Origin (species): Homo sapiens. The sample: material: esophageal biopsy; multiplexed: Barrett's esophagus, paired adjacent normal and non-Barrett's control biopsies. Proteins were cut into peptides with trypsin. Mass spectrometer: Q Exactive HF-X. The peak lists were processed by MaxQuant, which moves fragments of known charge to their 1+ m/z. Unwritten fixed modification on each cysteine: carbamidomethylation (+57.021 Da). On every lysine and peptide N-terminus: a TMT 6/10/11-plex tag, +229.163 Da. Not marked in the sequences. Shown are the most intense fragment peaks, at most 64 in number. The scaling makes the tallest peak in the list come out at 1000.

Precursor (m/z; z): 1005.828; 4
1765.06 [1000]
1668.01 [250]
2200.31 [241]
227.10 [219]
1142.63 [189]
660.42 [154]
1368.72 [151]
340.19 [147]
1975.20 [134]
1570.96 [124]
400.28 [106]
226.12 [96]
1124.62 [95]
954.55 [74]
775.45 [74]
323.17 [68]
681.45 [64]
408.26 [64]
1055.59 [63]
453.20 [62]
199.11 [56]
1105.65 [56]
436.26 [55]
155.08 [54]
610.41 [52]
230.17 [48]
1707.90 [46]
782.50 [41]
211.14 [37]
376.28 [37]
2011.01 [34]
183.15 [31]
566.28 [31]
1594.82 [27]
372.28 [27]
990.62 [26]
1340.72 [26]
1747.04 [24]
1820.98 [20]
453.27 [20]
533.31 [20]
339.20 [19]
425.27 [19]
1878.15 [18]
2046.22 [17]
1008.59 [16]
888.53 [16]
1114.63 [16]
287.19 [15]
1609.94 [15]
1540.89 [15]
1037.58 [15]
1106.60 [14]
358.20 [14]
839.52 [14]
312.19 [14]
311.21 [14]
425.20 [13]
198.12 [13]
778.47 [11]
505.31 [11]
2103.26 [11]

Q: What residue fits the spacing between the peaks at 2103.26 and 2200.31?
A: That is a gap of 97.05, so it matches proline (P) (residue mass 97.05).

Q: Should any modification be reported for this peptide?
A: Yes. Modification list: deamidation on N29.

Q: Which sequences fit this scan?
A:
* GIPLATGDTSPEPELLPGAPLPPPKEVIN[Deamidated]GNIK, probability 99%

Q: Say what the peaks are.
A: 155.08 is internal PG, 183.15 is internal IP-CO, 199.11 is internal PE-CO, 211.14 is internal IP, 226.12 is internal PGA, 227.10 is internal PE, 230.17 is cleaved tag, 287.19 is b1, 323.17 is internal PGAP, 339.20 is internal LPGA, 340.19 is internal PEL, 372.28 is a2, 376.28 is y1, 400.28 is b2, 436.26 is y6-NH3++, 453.20 is internal PEPE, 453.27 is internal PELL, 533.31 is internal PGAPLP, 566.28 is internal PEPEL, 610.41 is b4, 660.42 is y4, 681.45 is b5, 775.45 is y5, 778.47 is internal PPPKE, 782.50 is b6, 839.52 is b7, 888.53 is y6, 954.55 is b8, 1037.58 is b9-H2O, 1055.59 is b9, 1114.63 is a10, 1124.62 is b10-H2O, 1142.63 is b10, 1340.72 is a12, 1368.72 is b12, 1570.96 is y10, 1594.82 is b14, 1668.01 is y11, 1707.90 is b15, 1747.04 is y12-H2O, 1765.06 is y12, 1820.98 is b16, 1878.15 is y13, 1975.20 is y14, 2103.26 is y16, 2200.31 is y17

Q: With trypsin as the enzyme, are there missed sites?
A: Yes, 1; the enzyme did not cut after K25.

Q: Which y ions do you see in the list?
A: y1, y4, y5, y6, y10, y11, y12, y13, y14, y16 and y17.

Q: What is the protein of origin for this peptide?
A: Eukaryotic translation initiation factor 3 subunit G (EIF3G, O75821), residues 33 to 65.

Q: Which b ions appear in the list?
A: b1, b2, b4, b5, b6, b7, b8, b9, b10, b12, b14, b15 and b16.